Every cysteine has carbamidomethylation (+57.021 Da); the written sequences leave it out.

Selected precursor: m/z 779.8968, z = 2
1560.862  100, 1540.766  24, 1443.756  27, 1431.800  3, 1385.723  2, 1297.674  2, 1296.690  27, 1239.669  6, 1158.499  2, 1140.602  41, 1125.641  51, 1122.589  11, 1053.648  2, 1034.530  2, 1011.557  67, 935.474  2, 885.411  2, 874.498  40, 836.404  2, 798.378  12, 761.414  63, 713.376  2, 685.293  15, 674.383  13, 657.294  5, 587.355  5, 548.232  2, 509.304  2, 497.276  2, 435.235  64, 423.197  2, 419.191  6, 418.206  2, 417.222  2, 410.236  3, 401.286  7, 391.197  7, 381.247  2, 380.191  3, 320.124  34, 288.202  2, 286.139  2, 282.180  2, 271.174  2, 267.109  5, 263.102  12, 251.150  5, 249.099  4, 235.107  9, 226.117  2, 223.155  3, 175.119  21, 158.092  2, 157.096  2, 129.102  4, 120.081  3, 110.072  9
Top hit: DFGVEHLSSGELLR - 99%
Elemental formula: C68H107N19O23
Precursor mass error: +0.2 ppm
Intensity explained: 65%
Protein's organism: Nematostella vectensis
Order not fixed by the main ion series: G10-E11
Explained peaks: 175.119 (y1 +R) | 288.202 (y2 +L) | 401.286 (y3 +L) | 587.355 (y5 +GE) | 674.383 (y6 +S) | 761.414 (y7 +S) | 874.498 (y8 +L) | 1011.557 (y9 +H) | 1140.602 (y10 +E) | 1239.669 (y11 +V) | 1296.690 (y12 +G) | 1443.756 (y13 +F) | 263.102 (b2 +DF) | 320.124 (b3 +G) | 419.191 (b4 +V) | 548.232 (b5 +E) | 685.293 (b6 +H) | 798.378 (b7 +L) | 885.411 (b8 +S) | 1158.499 (b11 +SGE) | 158.092 (y1-NH3) | 271.174 (y2-NH3) | 497.276 (y9-H2O 2+) | 1122.589 (y10-H2O) | 713.376 (y13-H2O 2+) | 235.107 (a2) | 391.197 (a4) | 657.294 (a6) | 129.102 (internal-GV-CO) | 157.096 (internal-GV) | 223.155 (internal-HL-CO) | 249.099 (internal-EH-H2O) | 251.150 (internal-HL) | 267.109 (internal-EH) | 286.139 (internal-GVE) | 380.191 (internal-EHL) | 423.197 (internal-GVEH) | 110.072 (imm H) | 120.081 (imm F)

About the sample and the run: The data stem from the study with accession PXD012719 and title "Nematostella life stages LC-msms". The material is from Nematostella vectensis. Digestion was done with trypsin. Acquisition instrument: Q Exactive. Fragment m/z values are singly charged equivalents where a charge could be assigned, and as recorded otherwise.